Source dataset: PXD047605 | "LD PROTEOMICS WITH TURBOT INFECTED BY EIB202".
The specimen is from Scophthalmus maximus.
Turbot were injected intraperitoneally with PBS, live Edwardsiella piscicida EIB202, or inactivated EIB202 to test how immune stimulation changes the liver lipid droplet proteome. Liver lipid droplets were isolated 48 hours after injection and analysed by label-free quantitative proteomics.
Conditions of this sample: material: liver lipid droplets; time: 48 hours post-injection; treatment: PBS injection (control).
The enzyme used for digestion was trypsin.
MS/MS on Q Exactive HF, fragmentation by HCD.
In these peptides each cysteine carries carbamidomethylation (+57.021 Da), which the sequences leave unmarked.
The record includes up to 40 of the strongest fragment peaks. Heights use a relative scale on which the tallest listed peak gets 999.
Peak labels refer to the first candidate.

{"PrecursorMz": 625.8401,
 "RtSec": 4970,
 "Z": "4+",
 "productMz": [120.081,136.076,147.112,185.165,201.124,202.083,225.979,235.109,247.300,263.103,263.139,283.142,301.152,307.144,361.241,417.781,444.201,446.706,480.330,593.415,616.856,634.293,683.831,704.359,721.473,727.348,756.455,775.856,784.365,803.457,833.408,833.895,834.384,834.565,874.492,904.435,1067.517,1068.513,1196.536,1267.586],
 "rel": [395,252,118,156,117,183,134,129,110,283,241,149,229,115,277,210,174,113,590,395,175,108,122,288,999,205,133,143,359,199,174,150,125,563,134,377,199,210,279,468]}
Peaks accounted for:
120.081 → immonium F
136.076 → immonium Y
147.112 → y1
202.083 → internal NS
235.109 → internal YA
283.142 → internal VNS-H2O
301.152 → internal VNS
307.144 → y2
361.241 → b6++
417.781 → b7++
444.201 → y3
480.330 → b4
593.415 → b5
634.293 → y10++
683.831 → y11++
704.359 → y5
721.473 → b6
727.348 → y12++
775.856 → y13-NH3++
784.365 → y13++
833.408 → y6
833.895 → y14++
834.565 → b7
904.435 → y7
1067.517 → y8
1068.513 → y8 isotope
1196.536 → y9
1267.586 → y10
Plausible peptides:
* RPLILQLVNSVAEYAEFLHCK: 99%
Modified residues: only the fixed ones
Calculated monoisotopic mass: 2499.3308 Da
Mass error: +0.2 ppm
Explained intensity: 80%
Bonds covered: 16 of 20
Order taken from the database: R1-I4, F17-L18